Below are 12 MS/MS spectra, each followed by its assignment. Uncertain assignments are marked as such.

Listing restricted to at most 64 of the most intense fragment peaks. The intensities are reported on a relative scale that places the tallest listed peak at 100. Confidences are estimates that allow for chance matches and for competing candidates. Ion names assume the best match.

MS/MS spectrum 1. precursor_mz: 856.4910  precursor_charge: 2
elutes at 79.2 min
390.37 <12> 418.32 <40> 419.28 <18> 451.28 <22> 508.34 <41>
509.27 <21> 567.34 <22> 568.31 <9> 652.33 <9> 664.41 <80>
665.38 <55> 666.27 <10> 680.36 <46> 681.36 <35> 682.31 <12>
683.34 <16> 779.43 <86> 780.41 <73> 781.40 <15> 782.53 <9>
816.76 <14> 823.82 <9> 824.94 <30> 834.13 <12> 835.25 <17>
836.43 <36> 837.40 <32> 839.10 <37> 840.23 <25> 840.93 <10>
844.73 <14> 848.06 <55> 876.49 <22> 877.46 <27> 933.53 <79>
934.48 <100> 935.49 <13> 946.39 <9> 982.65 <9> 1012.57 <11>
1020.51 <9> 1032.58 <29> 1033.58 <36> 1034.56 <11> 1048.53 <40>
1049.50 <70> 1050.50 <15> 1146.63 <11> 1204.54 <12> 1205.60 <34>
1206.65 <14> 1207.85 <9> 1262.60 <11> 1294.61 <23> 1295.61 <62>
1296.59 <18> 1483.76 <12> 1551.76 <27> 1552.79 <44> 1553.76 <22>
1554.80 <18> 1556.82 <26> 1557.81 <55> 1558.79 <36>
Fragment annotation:
a1 or y5^2: 390.37
b1: 418.32
y1: 451.28
y2: 508.34
b2: 567.34
b2 isotope: 568.31
a3: 652.33
y4: 664.41
b3: 680.36
y5 or b4: 779.43
b5: 836.43
y6: 876.49
y7: 933.53
a7: 1020.51
y8: 1032.58
b7: 1048.53
b9: 1204.54
y10: 1294.61
Sequences that fit:
#1 [TMTpro]-IC[Methylthio]IVGPN[Deamidated]GVGK[TMTpro], probability 85%
Elemental formula: C63[13C]14H132N14[15N]4O20S2
Observed mass: 1710.967 Da
Stretches of unproven order: P6-N7, G8-V9

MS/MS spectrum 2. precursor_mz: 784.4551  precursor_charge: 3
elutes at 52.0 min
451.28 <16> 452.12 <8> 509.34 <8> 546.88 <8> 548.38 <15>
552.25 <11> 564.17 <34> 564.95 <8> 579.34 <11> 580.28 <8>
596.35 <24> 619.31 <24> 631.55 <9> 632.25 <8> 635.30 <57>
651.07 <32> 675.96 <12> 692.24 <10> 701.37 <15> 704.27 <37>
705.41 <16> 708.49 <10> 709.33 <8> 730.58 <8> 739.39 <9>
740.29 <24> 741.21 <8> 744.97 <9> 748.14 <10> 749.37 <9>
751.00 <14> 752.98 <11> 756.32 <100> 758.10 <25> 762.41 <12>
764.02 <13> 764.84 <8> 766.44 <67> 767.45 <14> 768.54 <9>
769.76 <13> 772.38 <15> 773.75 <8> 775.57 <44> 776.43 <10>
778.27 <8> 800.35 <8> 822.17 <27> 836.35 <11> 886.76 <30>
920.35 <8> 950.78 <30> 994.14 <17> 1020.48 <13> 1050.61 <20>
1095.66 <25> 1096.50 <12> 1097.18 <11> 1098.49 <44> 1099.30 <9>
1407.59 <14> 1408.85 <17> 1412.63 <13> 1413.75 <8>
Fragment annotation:
y1: 451.28
y2: 579.34
b6^2: 651.07
y9^2 or b7-H2O^2: 692.24
b7^2: 701.37
y3: 708.49
b8^2: 758.10
precursor-H2O^3: 778.27
b9^2: 822.17
y4: 836.35
b10^2: 886.76
b11^2: 950.78
y6: 1050.61
Sequences that fit:
#1 [TMTpro]-TK[TMTpro]EAFDTIQEQK[TMTpro] at M+1, probability 99%
Elemental formula: C86[13C]21H175N19[15N]6O32
Observed mass: 2350.343 Da (M+1 peak)
Stretches of unproven order: T1-D6

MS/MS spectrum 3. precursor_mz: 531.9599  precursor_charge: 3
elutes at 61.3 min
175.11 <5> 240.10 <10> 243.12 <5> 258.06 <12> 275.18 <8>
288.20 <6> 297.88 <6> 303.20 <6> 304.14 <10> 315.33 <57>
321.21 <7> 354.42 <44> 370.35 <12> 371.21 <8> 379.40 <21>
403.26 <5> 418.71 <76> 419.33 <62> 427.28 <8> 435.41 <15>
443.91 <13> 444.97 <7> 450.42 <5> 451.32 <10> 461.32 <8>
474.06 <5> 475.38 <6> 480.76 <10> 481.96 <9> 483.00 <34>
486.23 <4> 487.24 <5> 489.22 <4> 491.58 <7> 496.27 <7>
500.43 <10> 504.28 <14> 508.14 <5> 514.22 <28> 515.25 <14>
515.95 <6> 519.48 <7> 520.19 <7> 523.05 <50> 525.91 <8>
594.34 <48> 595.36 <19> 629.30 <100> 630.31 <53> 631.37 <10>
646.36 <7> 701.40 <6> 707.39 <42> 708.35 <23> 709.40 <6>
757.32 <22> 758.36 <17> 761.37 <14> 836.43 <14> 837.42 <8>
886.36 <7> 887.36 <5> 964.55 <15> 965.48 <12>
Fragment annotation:
y1: 175.11
y2: 304.14
y5^2: 315.33
b4^2: 354.42
y6-H2O^2: 370.35
y6^2: 379.40
y3: 403.26
b5^2: 418.71
y7^2: 443.91
b6^2: 483.00
y8^2: 500.43
y4-H2O: 514.22
b3: 594.34
b3 isotope: 595.36
y5: 629.30
y5 isotope: 630.31
b4: 707.39
b4 isotope: 708.35
y6: 757.32
b5: 836.43
b5 isotope: 837.42
y7: 886.36
y7 isotope: 887.36
b6: 964.55
Sequences that fit:
#1 [TMTpro]-FAALEQPEVER at M+1, probability 99%
Elemental formula: C65[13C]7H114N16[15N]2O22
Observed mass: 1592.858 Da (M+1 peak)
Stretches of unproven order: F1-A3, P7-E8

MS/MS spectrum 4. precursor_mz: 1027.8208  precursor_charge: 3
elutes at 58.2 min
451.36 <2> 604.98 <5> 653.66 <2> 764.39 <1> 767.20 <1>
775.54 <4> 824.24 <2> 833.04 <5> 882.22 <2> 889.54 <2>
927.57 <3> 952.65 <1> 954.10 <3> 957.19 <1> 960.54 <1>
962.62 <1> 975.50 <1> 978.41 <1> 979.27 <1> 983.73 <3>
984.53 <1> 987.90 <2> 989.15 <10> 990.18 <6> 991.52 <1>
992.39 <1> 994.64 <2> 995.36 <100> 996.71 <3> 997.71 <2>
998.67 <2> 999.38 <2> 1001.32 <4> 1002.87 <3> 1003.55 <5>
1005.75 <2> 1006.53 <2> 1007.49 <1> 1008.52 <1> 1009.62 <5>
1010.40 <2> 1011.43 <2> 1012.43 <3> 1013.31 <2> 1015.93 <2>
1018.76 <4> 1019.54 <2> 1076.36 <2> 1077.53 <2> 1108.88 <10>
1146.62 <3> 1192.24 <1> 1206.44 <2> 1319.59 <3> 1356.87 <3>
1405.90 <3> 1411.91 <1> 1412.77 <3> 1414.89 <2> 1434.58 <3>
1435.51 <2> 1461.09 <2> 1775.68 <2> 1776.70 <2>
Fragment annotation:
b6-H3PO4^2: 604.98
b10-H3PO4^2: 833.04
b12-H3PO4^2: 954.10
precursor-H3PO4^3: 995.36
b12^2: 1002.87
y9: 1077.53
y10: 1206.44
y11: 1319.59
b19-H3PO4^2: 1356.87
y12: 1434.58
y12 isotope: 1435.51
y15: 1775.68
y15 isotope: 1776.70
Sequences that fit:
#1 [TMTpro]-SVSK[TMTpro]S[Phospho]EPEDDIESPEYAEEPR, probability 45%
#2 [TMTpro]-SVS[Phospho]K[TMTpro]SEPEDDIESPEYAEEPR, probability 30%
#3 [TMTpro]-S[Phospho]VSK[TMTpro]SEPEDDIESPEYAEEPR, probability 25%
Observed mass: 3080.441 Da

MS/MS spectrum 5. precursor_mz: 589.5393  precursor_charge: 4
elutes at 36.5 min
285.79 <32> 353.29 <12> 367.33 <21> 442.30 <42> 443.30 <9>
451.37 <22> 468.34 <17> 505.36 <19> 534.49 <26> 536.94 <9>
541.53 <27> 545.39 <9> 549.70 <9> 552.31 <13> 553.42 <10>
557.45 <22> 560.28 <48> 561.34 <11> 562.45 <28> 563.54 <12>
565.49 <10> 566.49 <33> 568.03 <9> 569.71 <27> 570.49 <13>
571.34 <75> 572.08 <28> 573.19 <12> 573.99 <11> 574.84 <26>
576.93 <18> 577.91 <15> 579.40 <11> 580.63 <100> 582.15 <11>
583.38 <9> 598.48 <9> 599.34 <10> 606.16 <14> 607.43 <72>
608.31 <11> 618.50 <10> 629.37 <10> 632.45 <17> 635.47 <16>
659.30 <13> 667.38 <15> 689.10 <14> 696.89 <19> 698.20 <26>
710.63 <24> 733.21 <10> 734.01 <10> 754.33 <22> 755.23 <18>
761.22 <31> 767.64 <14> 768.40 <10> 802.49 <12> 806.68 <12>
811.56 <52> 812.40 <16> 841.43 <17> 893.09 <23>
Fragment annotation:
b2^2: 285.79
b3^2: 367.33
b1: 442.30
b1 isotope: 443.30
y1: 451.37
b2-H2O: 552.31
y7^2: 571.34
y2: 580.63
b7^2: 607.43
y3: 667.38
b8^2: 689.10
y9^2: 710.63
y4: 754.33
b4-H2O or y11-H2O^2: 802.49
y11^2: 811.56
y5: 841.43
y12^2: 893.09
Sequences that fit:
#1 [TMTpro]-HQYSDYDYHSSSEK[TMTpro] at M+1, probability 90%
Elemental formula: C91[13C]14H150N22[15N]4O35
Observed mass: 2354.128 Da (M+1 peak)
Stretches of unproven order: S4-D5, Y6-D7

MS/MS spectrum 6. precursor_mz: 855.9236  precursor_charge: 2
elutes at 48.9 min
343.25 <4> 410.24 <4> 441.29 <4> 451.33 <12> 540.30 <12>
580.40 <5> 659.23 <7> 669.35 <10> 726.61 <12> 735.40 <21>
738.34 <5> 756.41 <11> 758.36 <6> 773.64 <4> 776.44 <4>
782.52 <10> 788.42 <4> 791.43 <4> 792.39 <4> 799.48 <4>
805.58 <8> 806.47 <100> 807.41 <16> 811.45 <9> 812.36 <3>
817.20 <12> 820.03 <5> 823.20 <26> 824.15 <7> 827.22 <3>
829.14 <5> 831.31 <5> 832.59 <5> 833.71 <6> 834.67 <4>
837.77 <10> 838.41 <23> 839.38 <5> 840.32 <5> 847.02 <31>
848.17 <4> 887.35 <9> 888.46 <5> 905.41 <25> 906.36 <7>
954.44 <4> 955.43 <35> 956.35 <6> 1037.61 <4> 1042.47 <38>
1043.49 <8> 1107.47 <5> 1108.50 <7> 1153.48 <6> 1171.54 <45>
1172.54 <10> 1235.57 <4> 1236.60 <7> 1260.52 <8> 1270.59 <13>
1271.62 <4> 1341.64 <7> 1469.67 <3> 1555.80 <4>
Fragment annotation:
b4: 441.29
y1: 451.33
b5: 540.30
y2: 580.40
b6: 669.35
y10-H2O^2: 726.61
y10^2: 735.40
b7-H2O: 738.34
b7: 756.41
y4-H2O: 788.42
y11^2: 799.48
y4: 806.47
y4 isotope: 807.41
precursor-H2O^2: 847.02
b8-H2O: 887.35
b8: 905.41
b8 isotope: 906.36
y5: 955.43
y5 isotope: 956.35
y6: 1042.47
y6 isotope: 1043.49
y7-H2O: 1153.48
y7: 1171.54
y7 isotope: 1172.54
b11: 1260.52
y8: 1270.59
y8 isotope: 1271.62
y9: 1341.64
y10: 1469.67
Sequences that fit:
#1 IQQAVESC[Methylthio]PEEK[TMTpro], probability 99%
Elemental formula: C65[13C]7H120N16[15N]2O25S2
Observed mass: 1709.833 Da
Stretches of unproven order: P9-E10

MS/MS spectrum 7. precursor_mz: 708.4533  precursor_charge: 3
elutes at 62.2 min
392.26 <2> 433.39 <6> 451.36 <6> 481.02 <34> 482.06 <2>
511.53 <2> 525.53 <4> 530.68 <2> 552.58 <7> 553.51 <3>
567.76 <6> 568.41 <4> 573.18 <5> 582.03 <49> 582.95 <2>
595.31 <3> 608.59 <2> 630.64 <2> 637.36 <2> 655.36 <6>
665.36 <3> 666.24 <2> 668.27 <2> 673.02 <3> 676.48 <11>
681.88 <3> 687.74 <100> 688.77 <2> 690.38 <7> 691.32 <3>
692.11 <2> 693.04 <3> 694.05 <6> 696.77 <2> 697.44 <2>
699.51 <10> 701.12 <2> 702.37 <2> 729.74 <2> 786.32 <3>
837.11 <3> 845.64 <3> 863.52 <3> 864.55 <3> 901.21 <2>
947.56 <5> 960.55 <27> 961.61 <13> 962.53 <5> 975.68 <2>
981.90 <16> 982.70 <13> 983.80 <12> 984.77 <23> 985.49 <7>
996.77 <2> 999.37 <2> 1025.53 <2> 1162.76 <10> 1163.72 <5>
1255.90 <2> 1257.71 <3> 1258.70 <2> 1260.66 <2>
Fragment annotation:
y1: 451.36
y6^2: 481.02
y2: 552.58
y2 isotope: 553.51
b5^2: 582.03
b6^2: 630.64
y3: 665.36
y3 isotope: 666.24
y5: 863.52
y6: 960.55
y6 isotope: 961.61
b5: 1162.76
b5 isotope: 1163.72
y9: 1257.71
y9 isotope: 1258.70
Sequences that fit:
#1 [TMTpro]-QK[TMTpro]PSIPPTLTK[TMTpro] at M+1, probability 99%
Elemental formula: C79[13C]21H171N17[15N]6O25
Observed mass: 2122.338 Da (M+1 peak)
Stretches of unproven order: Q1-K2, P3-I5, P7-T8

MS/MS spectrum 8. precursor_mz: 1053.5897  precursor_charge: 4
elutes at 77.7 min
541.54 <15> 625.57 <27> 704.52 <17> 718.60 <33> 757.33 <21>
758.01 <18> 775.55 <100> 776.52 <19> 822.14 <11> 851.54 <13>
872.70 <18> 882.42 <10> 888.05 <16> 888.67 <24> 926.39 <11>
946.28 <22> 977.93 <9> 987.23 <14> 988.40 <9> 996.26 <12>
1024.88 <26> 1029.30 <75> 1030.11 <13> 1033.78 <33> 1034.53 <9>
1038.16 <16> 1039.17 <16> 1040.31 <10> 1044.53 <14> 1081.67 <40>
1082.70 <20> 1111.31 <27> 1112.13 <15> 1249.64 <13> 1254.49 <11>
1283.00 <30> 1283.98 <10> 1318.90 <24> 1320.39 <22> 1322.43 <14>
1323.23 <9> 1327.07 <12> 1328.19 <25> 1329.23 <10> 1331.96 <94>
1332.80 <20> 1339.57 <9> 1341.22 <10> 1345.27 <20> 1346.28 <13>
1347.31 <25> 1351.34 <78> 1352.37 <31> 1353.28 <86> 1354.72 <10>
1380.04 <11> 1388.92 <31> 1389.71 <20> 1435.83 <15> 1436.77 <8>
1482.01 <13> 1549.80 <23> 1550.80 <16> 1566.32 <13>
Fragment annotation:
y4^2: 541.54
b6^2: 625.57
b7^2: 718.60
b8^2: 775.55
y6^2 or y12^3: 822.14
b2: 851.54
y7^2: 872.70
y15^3: 926.39
y8^2: 946.28
b11-H2O^2: 987.23
b11^2: 996.26
b12^2: 1024.88
y9^2: 1039.17
y4: 1081.67
y4 isotope: 1082.70
y11^2: 1111.31
b6: 1249.64
y13^2: 1283.00
y14^2: 1331.96
y15^2: 1388.92
b7: 1435.83
b7 isotope: 1436.77
y16^2: 1482.01
b8: 1549.80
b8 isotope: 1550.80
Sequences that fit:
#1 [TMTpro]-NK[TMTpro]PTSLWNPTY[Phospho]GSWFTEK[TMTpro]PTK[TMTpro]K[TMTpro], probability 45%
#2 [TMTpro]-NK[TMTpro]PTSLWNPT[Phospho]YGSWFTEK[TMTpro]PTK[TMTpro]K[TMTpro], probability 35%
#3 [TMTpro]-NK[TMTpro]PTSLWNPTYGS[Phospho]WFTEK[TMTpro]PTK[TMTpro]K[TMTpro], probability 20%
Observed mass: 4210.330 Da

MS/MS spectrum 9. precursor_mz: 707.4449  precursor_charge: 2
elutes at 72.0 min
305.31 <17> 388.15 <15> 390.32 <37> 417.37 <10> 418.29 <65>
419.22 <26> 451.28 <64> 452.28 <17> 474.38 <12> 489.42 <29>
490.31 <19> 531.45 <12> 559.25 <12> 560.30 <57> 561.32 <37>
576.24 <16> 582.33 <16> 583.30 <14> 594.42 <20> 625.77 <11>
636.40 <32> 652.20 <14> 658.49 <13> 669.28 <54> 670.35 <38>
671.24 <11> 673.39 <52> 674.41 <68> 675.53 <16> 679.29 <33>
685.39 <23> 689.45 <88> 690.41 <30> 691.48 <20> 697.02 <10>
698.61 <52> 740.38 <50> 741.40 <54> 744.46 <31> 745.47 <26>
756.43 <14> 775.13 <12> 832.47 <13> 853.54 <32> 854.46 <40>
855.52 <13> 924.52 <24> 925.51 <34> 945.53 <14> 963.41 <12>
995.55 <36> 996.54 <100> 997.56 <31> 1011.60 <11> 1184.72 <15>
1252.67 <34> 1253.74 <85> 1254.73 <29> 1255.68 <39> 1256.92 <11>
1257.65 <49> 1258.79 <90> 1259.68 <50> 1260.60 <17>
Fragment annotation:
a1: 390.32
b1: 418.29
b1 isotope: 419.22
y1: 451.28
y1 isotope: 452.28
b2 or y7-H2O^2: 489.42
b3: 560.30
y2: 582.33
y3: 669.28
b4: 673.39
y4: 740.38
b5: 744.46
y5: 853.54
y6: 924.52
y7: 995.55
Sequences that fit:
#1 [TMTpro]-IAAIASMK[TMTpro] at M+1, probability 99%
Elemental formula: C51[13C]14H115N11[15N]4O16S
Observed mass: 1412.875 Da (M+1 peak)
Stretches of unproven order: none

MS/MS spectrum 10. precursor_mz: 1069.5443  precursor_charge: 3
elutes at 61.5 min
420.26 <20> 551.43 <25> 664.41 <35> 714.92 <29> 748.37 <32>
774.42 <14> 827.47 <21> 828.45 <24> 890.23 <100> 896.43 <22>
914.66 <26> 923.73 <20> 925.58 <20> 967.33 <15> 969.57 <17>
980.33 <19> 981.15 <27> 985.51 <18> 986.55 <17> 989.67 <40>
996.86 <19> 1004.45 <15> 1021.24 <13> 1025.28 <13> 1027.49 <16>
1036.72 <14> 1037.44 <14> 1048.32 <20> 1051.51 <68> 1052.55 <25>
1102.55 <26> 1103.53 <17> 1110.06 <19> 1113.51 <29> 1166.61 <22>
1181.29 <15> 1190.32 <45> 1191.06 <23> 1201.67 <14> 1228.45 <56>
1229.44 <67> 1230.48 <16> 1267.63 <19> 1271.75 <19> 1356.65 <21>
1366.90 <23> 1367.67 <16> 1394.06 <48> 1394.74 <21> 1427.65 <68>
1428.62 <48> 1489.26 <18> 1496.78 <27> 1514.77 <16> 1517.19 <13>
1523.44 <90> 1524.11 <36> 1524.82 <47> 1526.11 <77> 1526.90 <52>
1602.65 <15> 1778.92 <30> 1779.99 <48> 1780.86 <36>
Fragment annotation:
b1: 420.26
b2: 551.43
b3: 664.41
y10^2: 748.37
b4: 827.47
y13^2: 890.23
b5-H2O: 896.43
y14^2: 925.58
b6-H2O: 967.33
b6: 985.51
y15^2: 989.67
y6: 1051.51
y6 isotope: 1052.55
b7: 1113.51
y7: 1166.61
y19-H2O^2: 1181.29
y19^2: 1190.32
b19-H2O^2: 1191.06
b8: 1228.45
y8: 1267.63
y20^2: 1271.75
b9: 1356.65
y9: 1366.90
y22^2: 1394.06
b10: 1427.65
b10 isotope: 1428.62
b11: 1524.82
y13: 1778.92
Sequences that fit:
#1 [TMTpro]-DMLYSAQDQAPSVEVTDEDTVK[TMTpro]R at M+1, probability 90%
Elemental formula: C124[13C]14H223N31[15N]4O49S
Observed mass: 3205.611 Da (M+1 peak)
Stretches of unproven order: S5-A6, S12-V13, E18-R23

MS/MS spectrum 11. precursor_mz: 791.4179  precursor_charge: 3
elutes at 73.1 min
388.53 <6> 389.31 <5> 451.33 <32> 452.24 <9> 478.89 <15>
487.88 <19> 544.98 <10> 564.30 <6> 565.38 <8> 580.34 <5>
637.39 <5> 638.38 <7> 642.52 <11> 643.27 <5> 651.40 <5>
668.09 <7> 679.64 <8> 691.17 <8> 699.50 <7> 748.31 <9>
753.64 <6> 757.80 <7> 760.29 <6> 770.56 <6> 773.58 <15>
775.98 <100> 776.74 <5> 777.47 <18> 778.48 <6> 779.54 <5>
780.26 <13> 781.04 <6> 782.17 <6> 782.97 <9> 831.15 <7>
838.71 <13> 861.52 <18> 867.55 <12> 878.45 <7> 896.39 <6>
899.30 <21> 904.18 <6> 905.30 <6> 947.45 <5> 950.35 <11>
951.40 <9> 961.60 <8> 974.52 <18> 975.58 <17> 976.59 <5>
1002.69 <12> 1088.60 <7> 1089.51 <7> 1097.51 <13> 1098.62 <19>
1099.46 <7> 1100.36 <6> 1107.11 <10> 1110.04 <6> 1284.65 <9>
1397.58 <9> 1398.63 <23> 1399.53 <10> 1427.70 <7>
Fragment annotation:
y1: 451.33
y1 isotope: 452.24
y6^2: 487.88
y7^2: 544.98
y2: 564.30
b10^2: 748.31
b14^2: 961.60
y6: 974.52
y7: 1088.60
b7: 1098.62
b7 isotope: 1099.46
b8: 1284.65
b9: 1398.63
b9 isotope: 1399.53
Sequences that fit:
#1 [TMTpro]-TDN[Deamidated]SEVFWNPTPDIK[TMTpro], probability 50%
#2 [TMTpro]-TDNSEVFWN[Deamidated]PTPDIK[TMTpro], probability 20%
#3 [TMTpro]-TDNSEVFWNPTPDIK[TMTpro] at M+1, probability 10%
Observed mass: 2371.232 Da

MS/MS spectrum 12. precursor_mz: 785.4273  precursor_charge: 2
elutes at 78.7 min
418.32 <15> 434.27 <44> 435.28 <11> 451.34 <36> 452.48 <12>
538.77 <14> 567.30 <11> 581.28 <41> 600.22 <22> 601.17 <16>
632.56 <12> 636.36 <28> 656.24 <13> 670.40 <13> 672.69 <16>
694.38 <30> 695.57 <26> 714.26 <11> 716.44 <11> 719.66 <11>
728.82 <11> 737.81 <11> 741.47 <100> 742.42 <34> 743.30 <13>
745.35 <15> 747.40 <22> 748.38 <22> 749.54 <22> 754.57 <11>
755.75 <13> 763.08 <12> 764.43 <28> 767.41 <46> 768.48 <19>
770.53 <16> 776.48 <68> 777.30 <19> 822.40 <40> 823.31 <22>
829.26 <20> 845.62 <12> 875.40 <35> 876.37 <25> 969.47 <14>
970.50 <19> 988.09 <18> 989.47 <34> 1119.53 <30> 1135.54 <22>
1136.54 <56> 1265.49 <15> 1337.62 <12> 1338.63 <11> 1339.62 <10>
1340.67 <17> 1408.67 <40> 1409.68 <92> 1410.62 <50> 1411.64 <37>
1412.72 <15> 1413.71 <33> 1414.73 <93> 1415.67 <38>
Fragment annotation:
b1: 434.27
b1 isotope: 435.28
y1: 451.34
y1 isotope: 452.48
b2: 581.28
y2: 600.22
b3: 694.38
y3: 747.40
b4: 822.40
b4 isotope: 823.31
y4: 875.40
y4 isotope: 876.37
b5: 969.47
y5-H2O: 970.50
y6: 1135.54
Sequences that fit:
#1 [TMTpro]-EFIQFC[Methylthio]K[TMTpro] at M+1, probability 98%
Elemental formula: C60[13C]14H115N11[15N]4O17S2
Observed mass: 1568.840 Da (M+1 peak)
Stretches of unproven order: none

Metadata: The biological material was derived from Homo sapiens. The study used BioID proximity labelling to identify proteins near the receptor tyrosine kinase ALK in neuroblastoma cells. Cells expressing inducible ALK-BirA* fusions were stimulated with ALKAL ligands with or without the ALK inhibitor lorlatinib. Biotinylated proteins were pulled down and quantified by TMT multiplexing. The sample was digested using trypsin. The fragmentation method was CID, and the measurements were made on Orbitrap Fusion Lumos. Expect fragment mass errors of up to 0.5 m/z.